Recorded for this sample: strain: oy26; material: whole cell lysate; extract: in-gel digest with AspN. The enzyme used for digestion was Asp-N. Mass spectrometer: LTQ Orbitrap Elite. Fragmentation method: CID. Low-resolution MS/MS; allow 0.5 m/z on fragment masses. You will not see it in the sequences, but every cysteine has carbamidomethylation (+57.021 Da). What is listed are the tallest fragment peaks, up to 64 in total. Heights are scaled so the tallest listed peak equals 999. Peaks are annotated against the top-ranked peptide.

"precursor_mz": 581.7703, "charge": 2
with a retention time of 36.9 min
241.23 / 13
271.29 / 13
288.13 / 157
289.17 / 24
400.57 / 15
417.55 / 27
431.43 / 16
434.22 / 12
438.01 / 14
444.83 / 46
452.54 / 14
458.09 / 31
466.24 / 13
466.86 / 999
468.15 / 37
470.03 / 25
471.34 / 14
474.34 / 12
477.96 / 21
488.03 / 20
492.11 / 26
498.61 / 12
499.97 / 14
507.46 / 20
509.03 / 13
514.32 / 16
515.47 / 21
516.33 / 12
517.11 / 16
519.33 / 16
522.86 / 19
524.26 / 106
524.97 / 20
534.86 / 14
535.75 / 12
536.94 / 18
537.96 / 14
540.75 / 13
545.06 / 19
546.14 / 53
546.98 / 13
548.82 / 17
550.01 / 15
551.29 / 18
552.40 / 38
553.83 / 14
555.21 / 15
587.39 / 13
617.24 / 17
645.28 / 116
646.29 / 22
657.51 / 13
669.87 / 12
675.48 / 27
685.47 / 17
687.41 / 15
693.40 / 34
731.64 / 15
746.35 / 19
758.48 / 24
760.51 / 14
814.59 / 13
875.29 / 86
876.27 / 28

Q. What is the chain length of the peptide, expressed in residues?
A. 9 residues.

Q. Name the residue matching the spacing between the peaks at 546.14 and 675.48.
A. The step is 129.34; glutamate (E) has residue mass 129.04 and matches it.

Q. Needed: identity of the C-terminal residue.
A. R, arginine.

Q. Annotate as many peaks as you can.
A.
466.86,y7(2+)
288.13,y2
524.26,y8(2+)
875.29,b7
546.14,y4
876.27,b7 iso1
675.48,y5
470.03,b4-H2O
546.98,y4 iso1

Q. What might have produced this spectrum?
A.
- DDTREEELR, probability 99%

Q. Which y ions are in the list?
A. y2, y4, y5, y7 and y8.

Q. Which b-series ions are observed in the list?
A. b7.

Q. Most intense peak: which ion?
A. m/z 466.86 is y7(2+): the last 7 residues (TREEELR), charge 2+.

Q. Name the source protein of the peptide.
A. Eukaryotic translation initiation factor 3 subunit G (tif35, P78795), residues 211 to 219.